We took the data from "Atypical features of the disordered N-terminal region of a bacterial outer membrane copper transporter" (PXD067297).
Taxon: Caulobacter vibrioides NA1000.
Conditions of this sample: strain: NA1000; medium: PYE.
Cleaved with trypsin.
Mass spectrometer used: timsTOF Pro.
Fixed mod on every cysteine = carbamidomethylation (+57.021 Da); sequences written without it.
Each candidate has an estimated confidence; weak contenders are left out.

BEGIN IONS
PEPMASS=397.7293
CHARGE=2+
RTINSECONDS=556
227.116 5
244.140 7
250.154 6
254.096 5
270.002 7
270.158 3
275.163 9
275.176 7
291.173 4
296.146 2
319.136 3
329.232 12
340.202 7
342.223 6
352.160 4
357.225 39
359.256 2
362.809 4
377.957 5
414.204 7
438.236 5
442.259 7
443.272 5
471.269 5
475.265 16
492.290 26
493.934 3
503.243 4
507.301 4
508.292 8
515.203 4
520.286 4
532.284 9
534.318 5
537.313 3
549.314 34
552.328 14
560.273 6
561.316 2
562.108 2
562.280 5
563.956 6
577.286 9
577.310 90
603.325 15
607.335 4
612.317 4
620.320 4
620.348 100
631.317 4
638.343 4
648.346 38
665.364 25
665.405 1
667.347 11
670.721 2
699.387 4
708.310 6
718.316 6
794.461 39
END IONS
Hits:
1. RSLYGAK	confident, 98%
Chemical formula: C35H59N11O10
Theoretical neutral mass: 793.4446 Da
Matched intensity: 56%
Cleavages seen: 6 of 6
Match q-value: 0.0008
Protein match: Small ribosomal subunit protein uS12 (rpsL, B8H416)
Location: 114-120
Peak assignments: 275.176 -> y3, 438.236 -> y4, 638.343 -> y6, 244.140 -> b2, 357.225 -> b3, 520.286 -> b4, 577.310 -> b5, 648.346 -> b6, 620.348 -> y6-H2O, 227.116 -> b2-NH3, 340.202 -> b3-NH3, 560.273 -> b5-NH3, 631.317 -> b6-NH3, 329.232 -> a3, 492.290 -> a4, 549.314 -> a5